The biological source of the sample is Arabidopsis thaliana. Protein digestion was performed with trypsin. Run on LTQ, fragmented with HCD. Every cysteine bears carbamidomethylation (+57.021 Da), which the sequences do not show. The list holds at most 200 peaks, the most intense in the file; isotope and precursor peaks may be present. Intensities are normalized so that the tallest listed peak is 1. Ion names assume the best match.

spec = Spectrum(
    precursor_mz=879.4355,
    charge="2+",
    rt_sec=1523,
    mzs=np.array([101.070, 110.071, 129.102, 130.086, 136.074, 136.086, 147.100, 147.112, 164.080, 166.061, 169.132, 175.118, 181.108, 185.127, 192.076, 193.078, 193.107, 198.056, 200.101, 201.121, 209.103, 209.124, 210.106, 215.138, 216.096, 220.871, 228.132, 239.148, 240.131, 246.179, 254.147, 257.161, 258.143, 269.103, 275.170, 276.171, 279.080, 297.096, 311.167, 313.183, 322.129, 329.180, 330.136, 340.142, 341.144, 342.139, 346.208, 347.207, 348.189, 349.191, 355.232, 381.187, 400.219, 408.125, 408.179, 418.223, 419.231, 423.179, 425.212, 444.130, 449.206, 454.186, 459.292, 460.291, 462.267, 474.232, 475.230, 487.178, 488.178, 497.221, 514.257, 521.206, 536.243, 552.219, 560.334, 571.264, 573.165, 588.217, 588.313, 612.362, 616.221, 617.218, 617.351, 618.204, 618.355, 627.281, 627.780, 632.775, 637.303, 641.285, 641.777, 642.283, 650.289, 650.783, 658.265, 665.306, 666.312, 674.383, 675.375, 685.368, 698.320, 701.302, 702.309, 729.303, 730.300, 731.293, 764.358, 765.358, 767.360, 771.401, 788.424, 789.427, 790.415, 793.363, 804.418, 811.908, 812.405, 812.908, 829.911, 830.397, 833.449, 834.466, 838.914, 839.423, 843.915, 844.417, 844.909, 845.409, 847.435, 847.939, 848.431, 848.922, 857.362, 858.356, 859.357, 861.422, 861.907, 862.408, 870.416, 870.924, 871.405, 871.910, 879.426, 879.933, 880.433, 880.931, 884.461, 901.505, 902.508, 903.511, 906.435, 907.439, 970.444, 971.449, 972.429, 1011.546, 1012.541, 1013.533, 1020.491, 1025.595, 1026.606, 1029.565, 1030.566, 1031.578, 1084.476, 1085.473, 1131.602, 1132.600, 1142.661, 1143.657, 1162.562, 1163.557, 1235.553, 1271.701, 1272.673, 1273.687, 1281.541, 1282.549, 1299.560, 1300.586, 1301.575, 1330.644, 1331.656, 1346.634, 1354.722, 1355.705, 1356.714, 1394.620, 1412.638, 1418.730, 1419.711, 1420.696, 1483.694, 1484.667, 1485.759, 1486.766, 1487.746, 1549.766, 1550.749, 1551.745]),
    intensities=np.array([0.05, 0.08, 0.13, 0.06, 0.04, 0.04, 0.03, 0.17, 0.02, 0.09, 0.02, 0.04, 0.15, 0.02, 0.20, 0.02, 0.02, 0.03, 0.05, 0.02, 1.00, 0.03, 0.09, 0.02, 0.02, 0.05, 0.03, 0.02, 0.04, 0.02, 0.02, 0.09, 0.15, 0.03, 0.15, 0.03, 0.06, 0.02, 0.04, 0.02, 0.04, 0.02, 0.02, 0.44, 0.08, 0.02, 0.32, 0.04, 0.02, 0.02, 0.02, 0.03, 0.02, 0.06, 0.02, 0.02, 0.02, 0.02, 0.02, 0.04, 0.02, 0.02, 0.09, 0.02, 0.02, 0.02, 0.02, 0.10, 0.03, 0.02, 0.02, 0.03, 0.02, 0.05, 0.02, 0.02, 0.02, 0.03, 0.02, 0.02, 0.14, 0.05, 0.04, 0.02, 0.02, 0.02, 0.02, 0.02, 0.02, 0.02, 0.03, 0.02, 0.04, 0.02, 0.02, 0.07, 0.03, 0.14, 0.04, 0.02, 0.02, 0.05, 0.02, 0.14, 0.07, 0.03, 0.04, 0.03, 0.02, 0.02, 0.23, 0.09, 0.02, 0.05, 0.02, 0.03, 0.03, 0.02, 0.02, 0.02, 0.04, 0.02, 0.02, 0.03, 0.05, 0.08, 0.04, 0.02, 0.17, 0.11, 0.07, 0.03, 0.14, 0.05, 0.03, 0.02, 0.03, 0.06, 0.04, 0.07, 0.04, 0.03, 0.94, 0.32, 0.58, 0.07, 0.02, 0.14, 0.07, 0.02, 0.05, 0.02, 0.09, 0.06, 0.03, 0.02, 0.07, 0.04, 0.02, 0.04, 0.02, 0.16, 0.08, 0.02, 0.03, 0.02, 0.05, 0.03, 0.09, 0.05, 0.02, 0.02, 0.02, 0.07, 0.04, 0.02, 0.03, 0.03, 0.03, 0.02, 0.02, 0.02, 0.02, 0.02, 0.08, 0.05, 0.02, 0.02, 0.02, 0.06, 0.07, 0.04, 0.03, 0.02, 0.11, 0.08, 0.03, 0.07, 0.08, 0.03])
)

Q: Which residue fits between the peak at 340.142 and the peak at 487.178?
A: Observed difference: 147.036. Matching residue: methionine (M) with oxidation. Residue mass: 147.035.

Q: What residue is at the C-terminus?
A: K, that is, lysine.

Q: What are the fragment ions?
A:
mz,ion
147.112,y1
275.170,y2
346.208,y3
459.292,y4
560.334,y5
617.351,y6
674.383,y7
788.424,y8
901.505,y9
1029.565,y10
1142.661,y11
1271.701,y12
1418.730,y13
1549.766,y14
843.915,y15²⁺
209.103,b2
340.142,b3
487.178,b4
616.221,b5
729.303,b6
857.362,b7
970.444,b8
1084.476,b9
571.264,b10²⁺
1299.560,b12
650.289,b12²⁺
1483.694,b14
129.102,y1-H2O
130.086,y1-NH3
257.161,y2-H2O
258.143,y2-NH3
329.180,y3-NH3
771.401,y8-NH3
1011.546,y10-H2O
1012.541,y10-NH3
1354.722,y13-CH4SO
1485.759,y14-CH4SO
322.129,b3-H2O
423.179,b4-CH4SO
552.219,b5-CH4SO
665.306,b6-CH4SO
793.363,b7-CH4SO
1020.491,b9-CH4SO
1282.549,b12-NH3
641.285,b12-H2O²⁺
641.777,b12-NH3²⁺
698.320,b13-NH3²⁺
181.108,a2
847.435,prec-CH4SO²⁺
870.416,prec-H2O²⁺
870.924,prec-NH3²⁺
185.127,IA internal
200.101,AQ internal
215.138,TI internal
216.096,GGT internal
228.132,IN internal
269.103,HM internal
279.080,MM(ox) internal
313.183,IAQ internal
355.232,IQI internal
408.125,MM(ox)E internal
521.206,MM(ox)EI internal
101.070,imm(Q)
110.071,imm(H)
210.106,b2 iso1
276.171,y2 iso1
341.144,b3 iso1
347.207,y3 iso1
488.178,b4 iso1
618.355,y6 iso1
642.283,b12-NH3²⁺ iso1
666.312,b6-CH4SO iso1
730.300,b6 iso1
789.427,y8 iso1
844.417,y15²⁺ iso1
847.939,prec-CH4SO²⁺ iso1
902.508,y9 iso1
903.511,y9 iso2
971.449,b8 iso1
1030.566,y10 iso1
1031.578,y10 iso2
1085.473,b9 iso1
1143.657,y11 iso1
1486.766,y14-CH4SO iso1

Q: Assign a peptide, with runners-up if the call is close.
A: AHMM(ox)EIQINGGTIAQK, confident

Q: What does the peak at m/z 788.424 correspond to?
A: The ion y8 gives the peak at m/z 788.424; it corresponds to the last 8 residues (NGGTIAQK), charge 1+.

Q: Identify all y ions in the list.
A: y1, y2, y3, y4, y5, y6, y7, y8, y9, y10, y11, y12, y13, y14 and y15.

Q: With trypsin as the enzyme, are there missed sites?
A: No.